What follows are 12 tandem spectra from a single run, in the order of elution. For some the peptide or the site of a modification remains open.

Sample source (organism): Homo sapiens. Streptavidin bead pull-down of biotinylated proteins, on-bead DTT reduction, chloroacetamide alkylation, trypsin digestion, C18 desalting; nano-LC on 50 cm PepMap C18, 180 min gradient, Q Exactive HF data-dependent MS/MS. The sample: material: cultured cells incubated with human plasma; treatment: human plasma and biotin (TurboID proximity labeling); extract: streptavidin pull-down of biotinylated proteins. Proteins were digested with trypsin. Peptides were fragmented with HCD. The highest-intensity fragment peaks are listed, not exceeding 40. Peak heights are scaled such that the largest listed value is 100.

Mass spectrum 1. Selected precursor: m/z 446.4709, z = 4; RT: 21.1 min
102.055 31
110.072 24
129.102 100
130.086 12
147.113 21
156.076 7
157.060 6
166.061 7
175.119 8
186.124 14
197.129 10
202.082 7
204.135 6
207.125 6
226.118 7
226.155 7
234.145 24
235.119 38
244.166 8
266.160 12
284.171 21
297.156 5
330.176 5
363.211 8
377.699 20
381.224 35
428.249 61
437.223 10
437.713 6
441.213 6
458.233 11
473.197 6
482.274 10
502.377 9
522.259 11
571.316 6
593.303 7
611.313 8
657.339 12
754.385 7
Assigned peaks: y1-H2O (129.102), y3 (381.224), E immonium (102.055), H immonium (110.072), y2 (284.171), y1 (147.113), y2-H2O (266.160), y1-NH3 (130.086), b10²⁺ (522.259), b4 (458.233), y4 (482.274), y3-H2O (363.211), y5 (611.313), b2 (202.082), y5-H2O (593.303), b5 (571.316), b4-NH3 (441.213), y5-H2O²⁺ (297.156), b3 (330.176)
Peptide: SNKQLGKN[+0.9840]GDEETPHK
Conf.: 90%
Close rivals: n/a
PTMs: deamidation on N8 | Formula: C73H119N23O29 | Calculated mass: 1781.8544 Da | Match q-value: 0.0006 | Protein's organism: Homo sapiens | Order taken from the database: S1-N2, G6-D10

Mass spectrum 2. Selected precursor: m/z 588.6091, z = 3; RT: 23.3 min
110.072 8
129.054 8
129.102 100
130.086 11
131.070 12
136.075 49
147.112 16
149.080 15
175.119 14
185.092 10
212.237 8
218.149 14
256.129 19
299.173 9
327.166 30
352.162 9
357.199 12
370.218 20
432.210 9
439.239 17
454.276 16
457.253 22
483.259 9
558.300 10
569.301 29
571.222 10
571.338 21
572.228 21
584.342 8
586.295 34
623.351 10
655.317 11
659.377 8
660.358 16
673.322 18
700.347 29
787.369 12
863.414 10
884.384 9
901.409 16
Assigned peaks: y1-H2O (129.102), Y immonium (136.075), b6 (586.295), y5 (569.301), y6 (700.347), b5 (457.253), b4 (370.218), b7 (673.322), b5-H2O (439.239), y4 (454.276), y1 (147.112), b9 (901.409), y2 (218.149), b8 (787.369), y1-NH3 (130.086), b7-H2O (655.317), a6 (558.300), y7 (863.414), internal N[+0.9840]HV (352.162), b9-NH3 (884.384), y7²⁺ (432.210), H immonium (110.072)
Peptide: RAAASESNNYMN[+0.9840]HVAK
Conf.: 99%
Close rivals: n/a
PTMs: deamidation on N12 | Formula: C72H114N24O26S | Calculated mass: 1762.8057 Da | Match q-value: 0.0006 | Protein's organism: Homo sapiens | Order taken from the database: R1-A4, H13-V14

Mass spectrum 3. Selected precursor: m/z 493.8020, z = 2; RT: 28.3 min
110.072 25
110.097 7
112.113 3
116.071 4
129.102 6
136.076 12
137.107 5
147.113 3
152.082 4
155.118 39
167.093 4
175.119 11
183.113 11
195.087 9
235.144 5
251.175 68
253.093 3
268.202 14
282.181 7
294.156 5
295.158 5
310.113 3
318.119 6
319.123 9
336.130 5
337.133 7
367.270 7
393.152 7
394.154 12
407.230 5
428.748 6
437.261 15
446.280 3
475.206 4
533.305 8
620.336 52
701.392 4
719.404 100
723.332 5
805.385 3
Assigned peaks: y7 (719.404), b2-NH3 (251.175), y6 (620.336), b2 (268.202), y1 (175.119), y5 (533.305), b3 (367.270), y7-H2O (701.392), a1 (112.113)
Peptide: [+26.0157]-LKVSSTAVR
Conf.: 35%
Close rivals: n/a

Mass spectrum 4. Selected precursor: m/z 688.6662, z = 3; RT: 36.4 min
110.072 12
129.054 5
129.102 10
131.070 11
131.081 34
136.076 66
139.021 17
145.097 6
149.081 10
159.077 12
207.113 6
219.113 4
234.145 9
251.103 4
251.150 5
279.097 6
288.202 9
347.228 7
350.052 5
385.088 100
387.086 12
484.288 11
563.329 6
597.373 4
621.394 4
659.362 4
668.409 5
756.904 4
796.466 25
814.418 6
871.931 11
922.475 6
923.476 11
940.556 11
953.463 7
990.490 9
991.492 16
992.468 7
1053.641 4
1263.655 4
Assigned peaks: no ion series assigned
Peptide: unidentified

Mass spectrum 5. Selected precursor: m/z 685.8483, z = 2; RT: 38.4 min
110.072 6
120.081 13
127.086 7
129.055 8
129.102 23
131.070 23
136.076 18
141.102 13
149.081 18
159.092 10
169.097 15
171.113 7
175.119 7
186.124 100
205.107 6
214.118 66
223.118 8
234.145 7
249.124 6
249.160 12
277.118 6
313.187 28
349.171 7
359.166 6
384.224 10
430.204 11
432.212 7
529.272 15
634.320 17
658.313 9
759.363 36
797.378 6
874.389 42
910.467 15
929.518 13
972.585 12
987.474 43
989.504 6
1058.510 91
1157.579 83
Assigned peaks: a2 (186.124), y10 (1058.510), y11 (1157.579), b2 (214.118), y9 (987.474), y8 (874.389), y7 (759.363), b3 (313.187), y5 (529.272), y4 (430.204), b4 (384.224), y6 (658.313), y1 (175.119), internal VA (171.113), y3 (359.166)
Peptide: NVVALDTEVASN[-17.0265]R
Conf.: 70%
Close rivals: n/a

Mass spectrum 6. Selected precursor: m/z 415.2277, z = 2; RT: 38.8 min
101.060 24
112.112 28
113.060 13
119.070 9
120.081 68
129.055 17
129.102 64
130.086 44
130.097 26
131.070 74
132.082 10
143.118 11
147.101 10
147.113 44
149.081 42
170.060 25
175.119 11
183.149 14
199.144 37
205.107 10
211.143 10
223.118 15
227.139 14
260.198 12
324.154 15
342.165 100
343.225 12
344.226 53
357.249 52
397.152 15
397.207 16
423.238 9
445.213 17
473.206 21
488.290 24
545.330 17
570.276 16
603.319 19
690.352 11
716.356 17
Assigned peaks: b3 (342.165), y1-H2O (129.102), y3 (357.249), y1-NH3 (130.086), y1 (147.113), a2 (199.144), a1 (112.112), y4 (488.290), b4 (473.206), y5 (603.319), a4 (445.213), b3-H2O (324.154), internal PL-CO (183.149), b2 (227.139), y2 (260.198), y6 (690.352), internal PL (211.143)
Peptide: [+26.0157]-LSDMPLK
Conf.: 90%
Close rivals: n/a
PTMs: an acetaldehyde adduct on the N-terminus | Calculated mass: 828.4415 Da | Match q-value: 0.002 | Protein's organism: Homo sapiens | Order taken from the database: none

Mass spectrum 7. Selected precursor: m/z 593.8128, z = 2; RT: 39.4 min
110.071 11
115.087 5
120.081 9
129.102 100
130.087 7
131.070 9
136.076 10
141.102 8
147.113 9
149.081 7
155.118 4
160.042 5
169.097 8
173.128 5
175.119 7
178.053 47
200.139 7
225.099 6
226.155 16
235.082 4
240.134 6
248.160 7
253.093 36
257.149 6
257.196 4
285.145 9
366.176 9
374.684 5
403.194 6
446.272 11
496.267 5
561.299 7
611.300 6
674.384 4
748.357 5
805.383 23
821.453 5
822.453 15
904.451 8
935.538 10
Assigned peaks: b2 (253.093), y4 (446.272), H immonium (110.071), b3 (366.176), F immonium (120.081), y1 (175.119), y5 (561.299), a2 (225.099), y7 (821.453), y6 (674.384), b2-H2O (235.082)
Peptide: DHIFLN[+0.9840]SALR
Conf.: 98%
Close rivals: n/a
PTMs: deamidation on N6 | Formula: C53H83N15O16 | Calculated mass: 1185.6142 Da | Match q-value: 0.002 | Protein's organism: Homo sapiens | Order taken from the database: D1-H2, S7-L9

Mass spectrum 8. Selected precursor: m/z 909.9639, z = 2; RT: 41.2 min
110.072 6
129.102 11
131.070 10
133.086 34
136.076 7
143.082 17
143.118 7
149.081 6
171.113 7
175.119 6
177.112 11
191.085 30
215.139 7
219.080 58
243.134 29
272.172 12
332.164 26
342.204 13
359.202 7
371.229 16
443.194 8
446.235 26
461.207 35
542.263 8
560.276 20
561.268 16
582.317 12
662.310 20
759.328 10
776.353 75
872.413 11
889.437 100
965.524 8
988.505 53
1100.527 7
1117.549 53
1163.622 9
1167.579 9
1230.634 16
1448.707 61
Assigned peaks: y8 (889.437), y7 (776.353), y13 (1448.707), internal SM (219.080), y9 (988.505), y10 (1117.549), internal SMIE (461.207), internal SM-CO (191.085), internal IE (243.134), y4 (446.235), internal SMI (332.164), y6 (662.310), y5 (561.268), y11 (1230.634), internal IEV (342.204), y2 (272.172), y8-NH3 (872.413), y7-NH3 (759.328), y10-NH3 (1100.527), b2 (215.139), y3 (359.202), y1 (175.119)
Peptide: TLRSMIEVLNTDSSPR
Conf.: 90%
Close rivals: n/a
PTMs: none | Formula: C75H131N23O27S | Calculated mass: 1817.9305 Da | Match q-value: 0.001 | Protein's organism: Homo sapiens | Termini: one end was not made by the enzyme | Order taken from the database: T1-L2, S4-M5

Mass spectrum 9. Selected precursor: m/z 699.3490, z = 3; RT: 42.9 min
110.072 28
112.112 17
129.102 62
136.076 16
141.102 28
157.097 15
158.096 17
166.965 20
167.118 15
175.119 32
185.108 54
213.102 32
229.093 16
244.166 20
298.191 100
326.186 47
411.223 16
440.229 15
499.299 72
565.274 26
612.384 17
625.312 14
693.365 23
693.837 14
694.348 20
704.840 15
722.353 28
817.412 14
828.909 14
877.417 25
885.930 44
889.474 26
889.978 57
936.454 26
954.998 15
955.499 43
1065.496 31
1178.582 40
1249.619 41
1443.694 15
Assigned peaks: a2 (298.191), internal VG-CO (129.102), b2 (326.186), y15²⁺ (885.930), y10 (1249.619), y9 (1178.582), y1 (175.119), y8 (1065.496), H immonium (110.072), y12²⁺ (722.353), y7 (936.454), y4 (565.274), y15-NH3²⁺ (877.417), y5 (693.365), a1 (112.112), internal NN (229.093), b3 (440.229), y12 (1443.694), internal VG (157.097), y11²⁺ (693.837), y14²⁺ (828.909), y10²⁺ (625.312)
Peptide: [+26.0157]-LWNNVGHALENEKNFER
Conf.: 80%
Close rivals: n/a

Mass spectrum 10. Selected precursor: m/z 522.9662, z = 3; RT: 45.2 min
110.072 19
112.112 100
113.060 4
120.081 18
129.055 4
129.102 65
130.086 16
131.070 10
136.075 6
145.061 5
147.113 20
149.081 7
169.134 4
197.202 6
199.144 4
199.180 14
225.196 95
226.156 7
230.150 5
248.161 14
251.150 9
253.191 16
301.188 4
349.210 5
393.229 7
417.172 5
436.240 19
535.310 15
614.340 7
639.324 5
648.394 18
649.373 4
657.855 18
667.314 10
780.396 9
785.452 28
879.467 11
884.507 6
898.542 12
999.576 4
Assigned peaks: a1 (112.112), a2 (225.196), y1-H2O (129.102), y7 (785.452), y1 (147.113), H immonium (110.072), y4 (436.240), y13²⁺ (657.855), y6 (648.394), b2 (253.191), y1-NH3 (130.086), y5 (535.310), y2 (248.161), y8 (898.542), internal LH (251.150), y12²⁺ (614.340), y7²⁺ (393.229), internal SG (145.061), y3 (349.210), y2-H2O (230.150), y9 (999.576)
Peptide: [+26.0157]-LLSGGNTLHLVSTTK
Conf.: 85%
Close rivals: n/a
PTMs: an acetaldehyde adduct on the N-terminus | Calculated mass: 1565.8777 Da | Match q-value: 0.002 | Protein's organism: Homo sapiens | Order taken from the database: L1-L2, G4-N6

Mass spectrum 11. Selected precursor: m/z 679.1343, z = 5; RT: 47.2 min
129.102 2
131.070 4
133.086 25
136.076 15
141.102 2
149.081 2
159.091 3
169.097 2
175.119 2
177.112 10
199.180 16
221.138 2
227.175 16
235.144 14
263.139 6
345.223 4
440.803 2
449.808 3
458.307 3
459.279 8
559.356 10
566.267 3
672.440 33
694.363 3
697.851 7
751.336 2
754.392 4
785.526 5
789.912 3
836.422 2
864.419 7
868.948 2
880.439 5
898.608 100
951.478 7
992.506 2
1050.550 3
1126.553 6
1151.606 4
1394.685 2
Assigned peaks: Y immonium (136.076), a2 (235.144), y11²⁺ (697.851), y7 (951.478), b2 (263.139), b10 (1126.553), y6 (880.439), y12²⁺ (754.392), y5 (694.363), W immonium (159.091), y8 (1050.550), y4 (566.267), y13²⁺ (789.912), y11 (1394.685), b7-NH3 (836.422), y1 (175.119), y15²⁺ (868.948)
Peptide: YVLTGRYDSAPATDGSGTALGWTVAWKNNYR picked at isotope +1
Conf.: 90%
Close rivals: n/a
PTMs: none | Formula: C152H224N42O47 | Calculated mass: 3389.6429 Da | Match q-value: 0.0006 | Protein's organism: Streptomyces avidinii | Order taken from the database: Y1-V2, L3-A10, P11-S16, G17-T18, G21-T23, N28-Y30

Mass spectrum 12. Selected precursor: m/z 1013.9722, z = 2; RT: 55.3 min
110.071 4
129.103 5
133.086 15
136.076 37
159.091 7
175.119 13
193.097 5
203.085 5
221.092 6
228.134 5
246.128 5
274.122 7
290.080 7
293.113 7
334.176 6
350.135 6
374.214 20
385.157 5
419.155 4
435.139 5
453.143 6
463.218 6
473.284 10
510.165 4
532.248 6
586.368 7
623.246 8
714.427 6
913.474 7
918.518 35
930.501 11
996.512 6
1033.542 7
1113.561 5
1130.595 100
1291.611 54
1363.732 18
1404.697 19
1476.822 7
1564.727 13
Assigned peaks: no ion series assigned
Peptide: none found